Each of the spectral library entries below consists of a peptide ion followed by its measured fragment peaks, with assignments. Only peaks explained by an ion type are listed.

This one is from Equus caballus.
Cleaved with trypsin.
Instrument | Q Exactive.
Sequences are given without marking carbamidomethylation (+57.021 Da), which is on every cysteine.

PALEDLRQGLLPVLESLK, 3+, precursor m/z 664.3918
    101.072, 5 imm(Q)
    102.055, 8 imm(E)
    129.103, 57 y1-H2O
    130.086, 33 y1-NH3
    141.102, 100 a2
    147.113, 51 y1
    157.134, 5 internal AL-CO
    169.097, 85 b2
    169.134, 28 internal PV-CO
    173.129, 9 internal SL-CO
    185.128, 6 internal AL
    197.129, 27 internal PV
    201.123, 10 internal SL
    211.145, 4 internal LP
    215.139, 8 internal LE-CO
    243.135, 12 internal LE
    260.197, 16 y2
    282.181, 8 b3
    310.213, 12 internal LPV
    312.155, 10 internal LES-H2O
    330.166, 10 internal LES
    347.230, 27 y3
    439.255, 14 internal PVLE
    476.272, 13 y4
    490.764, 11 b9++
    547.304, 9 b10++
    589.357, 14 y5
    603.846, 7 b11++
    604.348, 8 b11++ isotope
    688.421, 6 y6
    701.905, 5 b13++
    733.459, 17 y13++
    785.477, 28 y7
    855.490, 5 y15++
    855.993, 9 y15++ isotope
    912.033, 9 y16++
    947.550, 12 y17++
    980.516, 6 b9
    1065.606, 6 a10
    1093.605, 8 b10
Match probability: 99%